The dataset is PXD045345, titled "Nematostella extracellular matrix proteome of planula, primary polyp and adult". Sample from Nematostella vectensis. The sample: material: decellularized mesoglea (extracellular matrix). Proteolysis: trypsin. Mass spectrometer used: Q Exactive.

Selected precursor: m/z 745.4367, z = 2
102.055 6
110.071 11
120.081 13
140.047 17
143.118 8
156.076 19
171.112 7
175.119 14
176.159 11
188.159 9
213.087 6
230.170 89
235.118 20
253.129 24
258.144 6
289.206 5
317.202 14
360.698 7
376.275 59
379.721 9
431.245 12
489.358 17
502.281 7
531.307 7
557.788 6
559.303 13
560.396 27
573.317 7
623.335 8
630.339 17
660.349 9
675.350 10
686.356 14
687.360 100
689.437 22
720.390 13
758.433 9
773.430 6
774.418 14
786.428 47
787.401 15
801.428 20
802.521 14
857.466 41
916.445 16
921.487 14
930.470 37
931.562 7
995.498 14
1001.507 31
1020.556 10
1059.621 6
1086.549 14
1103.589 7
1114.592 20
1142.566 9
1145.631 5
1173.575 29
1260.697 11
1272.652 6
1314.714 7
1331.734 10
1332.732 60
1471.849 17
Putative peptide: [+229.1629]-SNQEIEAIK[+229.1629], 0.99
Modified residues: a TMT 6/10/11-plex tag on the N-terminus and a TMT 6/10/11-plex tag on K9; Chemical formula: C59[13C]8H114N14[15N]2O21; Calculated mass: 1488.8554 Da; Error: +2.3 ppm; Bond coverage: 8 of 8; Source protein: Annexin (NEMVEDRAFT_v1g195888, A7T6G0); Protein positions: 91-99; Precursor neutral mass: 1488.859 Da; Order not fixed by the main ion series: none
Fragment annotation: 102.055 -> imm. E | 230.170 -> intact tag | 289.206 -> a1+ | 317.202 -> b1+ | 376.275 -> y1+ | 431.245 -> b2+ | 489.358 -> y2+ | 531.307 -> a3+ | 559.303 -> b3+ | 560.396 -> y3+ | 689.437 -> y4+ | 773.430 -> a5+ | 801.428 -> b5+ | 802.521 -> y5+ | 930.470 -> b6+ | 931.562 -> y6+ | 1001.507 -> b7+ | 1059.621 -> y7+ | 1114.592 -> b8+